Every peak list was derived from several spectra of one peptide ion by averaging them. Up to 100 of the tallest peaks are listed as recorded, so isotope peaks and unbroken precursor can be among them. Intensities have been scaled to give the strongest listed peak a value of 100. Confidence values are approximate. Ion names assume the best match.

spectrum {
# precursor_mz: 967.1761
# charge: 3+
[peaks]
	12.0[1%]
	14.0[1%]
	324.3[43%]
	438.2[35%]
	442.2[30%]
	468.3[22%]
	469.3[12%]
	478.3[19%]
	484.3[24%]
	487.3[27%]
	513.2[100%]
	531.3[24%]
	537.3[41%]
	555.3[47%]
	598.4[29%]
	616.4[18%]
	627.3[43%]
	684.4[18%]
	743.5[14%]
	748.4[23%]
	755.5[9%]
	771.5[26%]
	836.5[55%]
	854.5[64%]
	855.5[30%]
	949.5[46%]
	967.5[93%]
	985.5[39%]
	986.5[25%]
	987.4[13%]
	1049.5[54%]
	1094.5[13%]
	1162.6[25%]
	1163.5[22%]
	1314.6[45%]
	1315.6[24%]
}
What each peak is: {"748.4": "y6", "1049.5": "y9 +MLG", "1162.6": "y10 +L", "531.3": "b6", "854.5": "b9 +IPL", "484.3": "b10++ +I", "468.3": "y4-H2O", "513.2": "b6-H2O", "836.5": "b9-H2O", "949.5": "b10-H2O", "616.4": "a7", "855.5": "b9 M+1", "1163.5": "y10 M+1"}
Putative IDs:
1) AATEGTIPLIPGISTVSELMLGM[+15.9949]DYGL[+6.0201]K, less likely, 35%
2) AATEGTIPLIPGISTVSELM[+15.9949]LGMDYGL[+6.0201]K, less likely, 25%
These differ only in where the modification sits.

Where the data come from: Sample: Escherichia coli. Fragmentation | HCD. Expect fragment mass errors of up to 0.5 m/z.